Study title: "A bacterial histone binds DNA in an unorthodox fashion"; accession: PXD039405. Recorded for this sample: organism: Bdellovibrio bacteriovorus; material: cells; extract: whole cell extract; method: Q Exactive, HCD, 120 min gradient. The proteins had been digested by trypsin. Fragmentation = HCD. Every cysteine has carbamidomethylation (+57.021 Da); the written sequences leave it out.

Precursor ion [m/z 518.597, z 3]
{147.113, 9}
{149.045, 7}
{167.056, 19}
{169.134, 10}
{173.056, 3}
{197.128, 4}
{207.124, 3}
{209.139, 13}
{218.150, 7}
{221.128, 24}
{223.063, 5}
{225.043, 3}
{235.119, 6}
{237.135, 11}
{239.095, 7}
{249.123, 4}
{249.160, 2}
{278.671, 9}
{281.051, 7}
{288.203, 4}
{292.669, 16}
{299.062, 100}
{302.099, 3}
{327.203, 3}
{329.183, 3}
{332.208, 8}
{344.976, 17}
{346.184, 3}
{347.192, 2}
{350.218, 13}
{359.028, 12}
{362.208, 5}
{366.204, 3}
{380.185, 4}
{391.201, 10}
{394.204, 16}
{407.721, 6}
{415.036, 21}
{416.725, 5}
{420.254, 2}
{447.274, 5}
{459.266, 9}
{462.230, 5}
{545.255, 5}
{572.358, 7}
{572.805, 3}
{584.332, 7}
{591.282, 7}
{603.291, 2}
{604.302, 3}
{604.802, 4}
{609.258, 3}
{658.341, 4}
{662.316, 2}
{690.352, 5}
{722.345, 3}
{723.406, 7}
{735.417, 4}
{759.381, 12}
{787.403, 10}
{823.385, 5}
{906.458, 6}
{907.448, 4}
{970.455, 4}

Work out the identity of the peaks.
mz,ion
147.113,y1
218.150,y2
347.192,y3
609.258,y5
722.345,y6
823.385,y7
970.455,y8
237.135,b2
350.218,b3
447.274,b4
584.332,b5
292.669,b5²⁺
366.204,b6²⁺
416.725,b7²⁺
604.302,b10²⁺
329.183,y3-H2O
658.341,y6-CH4SO
906.458,y8-CH4SO
545.255,y9-H2O²⁺
332.208,b3-H2O
407.721,b7-H2O²⁺
209.139,a2
362.208,internal FTI
604.802,b10²⁺ iso1

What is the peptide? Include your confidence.
HVIPHFTIM[Oxidation]DEAK
Confidence: 99%
Next best: -

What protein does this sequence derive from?
Dihydrolipoamide acetyltransferase component of pyruvate dehydrogenase complex (AZI87_10355, A0A162H3B4, Bdellovibrio bacteriovorus), residues 340 to 352; number of other genes with the same peptide: 2.

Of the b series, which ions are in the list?
b2, b3, b4, b5, b6, b7 and b10.